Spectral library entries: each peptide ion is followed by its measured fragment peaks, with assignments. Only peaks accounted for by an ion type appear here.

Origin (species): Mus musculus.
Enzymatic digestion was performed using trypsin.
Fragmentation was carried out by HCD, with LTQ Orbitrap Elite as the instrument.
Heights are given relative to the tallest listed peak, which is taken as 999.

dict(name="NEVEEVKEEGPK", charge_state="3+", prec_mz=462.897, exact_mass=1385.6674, peaks=[
    (129.102,999,"y1-H2O"),
    (130.086,261,"y1-NH3"),
    (147.113,279,"y1"),
    (216.097,291,"a2"),
    (226.156,122,"y2-H2O"),
    (244.093,174,"b2"),
    (244.166,228,"y2"),
    (301.187,611,"y3"),
    (393.720,151,"y7^2"),
    (430.229,245,"y4"),
    (513.758,321,"y9-H2O^2"),
    (522.766,182,"y9^2"),
    (541.265,127,"y5-H2O"),
    (559.274,410,"y5"),
    (687.367,577,"y6"),
    (786.438,296,"y7"),
    (915.483,196,"y8")
])
Posterior probability: 99%